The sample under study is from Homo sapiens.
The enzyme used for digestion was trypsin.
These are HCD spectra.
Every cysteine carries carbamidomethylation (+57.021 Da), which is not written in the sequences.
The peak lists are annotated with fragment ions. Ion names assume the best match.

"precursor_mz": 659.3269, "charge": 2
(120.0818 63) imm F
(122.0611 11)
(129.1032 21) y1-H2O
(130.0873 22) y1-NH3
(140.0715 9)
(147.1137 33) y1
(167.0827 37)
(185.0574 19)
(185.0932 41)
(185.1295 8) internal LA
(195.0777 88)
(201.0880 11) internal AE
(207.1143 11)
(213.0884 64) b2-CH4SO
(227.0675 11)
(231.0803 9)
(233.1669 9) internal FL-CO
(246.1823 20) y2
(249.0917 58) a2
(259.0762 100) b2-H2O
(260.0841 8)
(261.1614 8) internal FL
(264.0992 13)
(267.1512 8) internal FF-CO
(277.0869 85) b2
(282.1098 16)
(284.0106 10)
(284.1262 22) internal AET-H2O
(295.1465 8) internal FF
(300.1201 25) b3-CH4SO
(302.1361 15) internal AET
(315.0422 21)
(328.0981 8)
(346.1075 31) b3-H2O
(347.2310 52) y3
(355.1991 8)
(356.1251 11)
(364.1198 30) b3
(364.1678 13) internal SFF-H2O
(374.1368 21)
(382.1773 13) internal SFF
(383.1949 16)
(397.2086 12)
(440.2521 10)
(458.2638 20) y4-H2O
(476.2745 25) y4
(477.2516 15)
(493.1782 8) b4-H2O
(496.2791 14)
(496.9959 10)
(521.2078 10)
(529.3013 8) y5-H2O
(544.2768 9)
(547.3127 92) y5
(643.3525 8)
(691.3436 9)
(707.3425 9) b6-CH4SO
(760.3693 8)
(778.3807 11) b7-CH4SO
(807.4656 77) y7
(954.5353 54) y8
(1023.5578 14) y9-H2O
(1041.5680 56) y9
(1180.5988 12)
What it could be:
- M(+15.99)ESFFLAETVK - 99%
PTMs: oxidation on M1; Calculated monoisotopic mass: 1316.6322 Da; Precursor error: +5.3 ppm; Matched intensity: 69%; Source protein: ER degradation-enhancing alpha-mannosidase-like protein 2 (EDEM2, Q9BV94); Location: 425-435; Organism: Homo sapiens; Stretches of unproven order: M1-E2, F5-L6